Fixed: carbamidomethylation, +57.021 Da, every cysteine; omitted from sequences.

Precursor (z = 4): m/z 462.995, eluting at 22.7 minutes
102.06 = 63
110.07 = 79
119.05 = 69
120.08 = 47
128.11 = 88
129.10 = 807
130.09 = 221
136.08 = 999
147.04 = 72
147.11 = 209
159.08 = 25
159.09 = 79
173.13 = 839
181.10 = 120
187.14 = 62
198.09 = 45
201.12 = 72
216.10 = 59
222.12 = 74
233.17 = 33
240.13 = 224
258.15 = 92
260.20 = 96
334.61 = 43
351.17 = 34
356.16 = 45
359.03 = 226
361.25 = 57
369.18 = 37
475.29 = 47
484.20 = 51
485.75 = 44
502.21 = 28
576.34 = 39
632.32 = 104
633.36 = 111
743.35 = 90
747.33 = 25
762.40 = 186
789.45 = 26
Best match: SIEKEDEKTGVGTNTIK - confident
PTMs: none
Elemental formula: C77H133N21O31
Calculated monoisotopic mass: 1847.9476 Da
Intensity explained: 52%
Cleavages seen: 8 of 16
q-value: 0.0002
Protein match: Selenium-dependent molybdenum hydroxylase 1 (xdh, A0A0B7GUE1)
Neutral mass: 1847.951 Da
Matched peaks:
102.06 = 63 (immonium E)
110.07 = 79 (?)
119.05 = 69 (?)
120.08 = 47 (?)
128.11 = 88 (?)
129.10 = 807 (y1-H2O)
130.09 = 221 (y1-NH3)
136.08 = 999 (?)
147.04 = 72 (?)
147.11 = 209 (y1)
159.08 = 25 (?)
159.09 = 79 (?)
173.13 = 839 (a2)
181.10 = 120 (?)
187.14 = 62 (?)
198.09 = 45 (?)
201.12 = 72 (b2)
216.10 = 59 (?)
222.12 = 74 (?)
233.17 = 33 (?)
240.13 = 224 (internal-TGV-H2O)
258.15 = 92 (internal-TGV)
260.20 = 96 (y2)
334.61 = 43 (?)
351.17 = 34 (?)
356.16 = 45 (?)
359.03 = 226 (?)
361.25 = 57 (y3)
369.18 = 37 (?)
475.29 = 47 (y4)
484.20 = 51 (?)
485.75 = 44 (?)
502.21 = 28 (internal-EKED)
576.34 = 39 (y5)
632.32 = 104 (?)
633.36 = 111 (y6)
743.35 = 90 (?)
747.33 = 25 (?)
762.40 = 186 (?)
789.45 = 26 (y8)

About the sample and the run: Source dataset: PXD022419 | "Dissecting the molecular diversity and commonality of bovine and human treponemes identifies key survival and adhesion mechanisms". Experimental condition: material: cell pellet. Proteins were proteolysed with trypsin. Measured on Q Exactive.